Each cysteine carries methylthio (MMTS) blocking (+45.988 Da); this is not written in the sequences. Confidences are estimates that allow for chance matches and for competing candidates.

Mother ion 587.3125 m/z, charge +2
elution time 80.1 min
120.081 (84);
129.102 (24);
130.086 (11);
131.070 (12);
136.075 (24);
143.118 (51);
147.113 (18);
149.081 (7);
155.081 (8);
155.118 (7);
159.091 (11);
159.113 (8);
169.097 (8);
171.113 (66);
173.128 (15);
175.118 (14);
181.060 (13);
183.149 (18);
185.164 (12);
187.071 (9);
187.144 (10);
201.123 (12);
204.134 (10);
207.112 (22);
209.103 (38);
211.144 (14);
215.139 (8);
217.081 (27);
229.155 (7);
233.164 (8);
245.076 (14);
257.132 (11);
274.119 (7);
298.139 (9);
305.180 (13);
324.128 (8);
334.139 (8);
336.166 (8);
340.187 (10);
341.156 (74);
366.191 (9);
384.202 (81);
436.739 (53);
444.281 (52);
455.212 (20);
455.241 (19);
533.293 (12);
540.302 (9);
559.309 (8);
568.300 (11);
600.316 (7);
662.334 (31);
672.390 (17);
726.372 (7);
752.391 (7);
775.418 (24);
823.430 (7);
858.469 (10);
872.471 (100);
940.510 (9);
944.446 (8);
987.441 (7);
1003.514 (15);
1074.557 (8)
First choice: VAMPLEDITGK (secure)
Modified residues: none
Monoisotopic mass: 1172.6111 Da
Error: -0.6 ppm
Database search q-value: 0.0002
Source protein: LysM domain-containing protein (AXG93_4448s1050, A0A176VD03)
Protein positions: 1335-1345
Species: Marchantia polymorpha
Cleavage: one end was not made by the enzyme
Assigned peaks: 147.113 is y1; 204.134 is y2; 305.180 is y3; 533.293 is y5; 662.334 is y6; 775.418 is y7; 872.471 is y8; 436.739 is y8^2; 1003.514 is y9; 1074.557 is y10; 171.113 is b2; 129.102 is y1-H2O; 130.086 is y1-NH3; 143.118 is a2; 340.187 is internal PLE; 455.212 is internal PLED; 568.300 is internal PLEDI

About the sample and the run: Material from Marchantia polymorpha was analysed. Protein digestion was performed with trypsin. MS/MS on Orbitrap Exploris 480, fragmentation by HCD.